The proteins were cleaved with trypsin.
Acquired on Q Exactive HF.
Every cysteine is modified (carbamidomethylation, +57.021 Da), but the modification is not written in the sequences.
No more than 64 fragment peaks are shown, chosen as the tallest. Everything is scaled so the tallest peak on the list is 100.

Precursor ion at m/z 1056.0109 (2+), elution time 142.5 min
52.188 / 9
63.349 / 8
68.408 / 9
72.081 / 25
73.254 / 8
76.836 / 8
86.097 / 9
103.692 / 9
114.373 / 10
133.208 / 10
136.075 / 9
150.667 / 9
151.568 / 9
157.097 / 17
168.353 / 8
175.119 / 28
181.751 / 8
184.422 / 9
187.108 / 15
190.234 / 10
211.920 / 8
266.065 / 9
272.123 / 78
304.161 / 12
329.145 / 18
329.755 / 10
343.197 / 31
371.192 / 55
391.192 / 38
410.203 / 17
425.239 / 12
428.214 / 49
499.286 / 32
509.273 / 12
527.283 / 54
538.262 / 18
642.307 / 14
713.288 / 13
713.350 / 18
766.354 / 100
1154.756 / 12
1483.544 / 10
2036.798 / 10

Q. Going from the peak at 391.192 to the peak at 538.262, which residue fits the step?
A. The two peaks differ by 147.070; this matches phenylalanine (F), residue mass 147.068.

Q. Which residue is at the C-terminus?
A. Residue: arginine (R).

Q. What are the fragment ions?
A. 175.119 (y1), 304.161 (y2), 391.192 (y3), 538.262 (y4), 766.354 (y6), 157.097 (b2), 272.123 (b3), 371.192 (b4), 428.214 (b5), 527.283 (b6), 642.307 (b7), 410.203 (b5-H2O), 509.273 (b6-H2O), 343.197 (a4), 499.286 (a6), 187.108 (int SV), 329.145 (int GVDG), 72.081 (immonium V), 86.097 (immonium L/I)

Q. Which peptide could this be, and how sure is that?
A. {"GVDVGVDGSVAEFLPMFSER": "99%"}

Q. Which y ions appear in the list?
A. y1, y2, y3, y4 and y6.